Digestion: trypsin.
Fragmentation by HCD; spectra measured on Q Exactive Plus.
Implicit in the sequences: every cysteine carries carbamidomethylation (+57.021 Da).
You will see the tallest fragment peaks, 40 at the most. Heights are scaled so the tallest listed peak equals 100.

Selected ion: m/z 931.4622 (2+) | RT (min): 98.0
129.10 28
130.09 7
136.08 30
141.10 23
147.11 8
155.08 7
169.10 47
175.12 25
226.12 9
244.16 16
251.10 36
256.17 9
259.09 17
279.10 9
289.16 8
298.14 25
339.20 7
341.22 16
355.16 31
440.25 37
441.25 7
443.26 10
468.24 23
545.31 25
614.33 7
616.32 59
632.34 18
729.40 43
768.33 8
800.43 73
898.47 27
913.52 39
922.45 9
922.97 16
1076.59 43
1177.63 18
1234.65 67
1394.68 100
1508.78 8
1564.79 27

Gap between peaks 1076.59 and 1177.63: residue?
Here the gap is 101.04, a match for threonine (T) with its residue mass of 101.05.

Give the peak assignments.
175.12 (y1 +R), 616.32 (y7), 729.40 (y8 +L), 800.43 (y9 +A), 913.52 (y10 +L), 1076.59 (y11 +Y), 1177.63 (y12 +T), 1234.65 (y13 +G), 1394.68 (y14 +C), 1564.79 (y16 +GL), 169.10 (b2 +PA), 298.14 (b3 +E), 355.16 (b4 +G), 468.24 (b5 +L), 768.33 (b8-18), 141.10 (a2), 440.25 (a5), 922.45 (p-18^2+), 136.08 (imm(Y))

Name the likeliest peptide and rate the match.
PAEGLCGTYLALGANGAAR
Confidence: almost certain, 99%

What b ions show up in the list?
b2, b3, b4 and b5.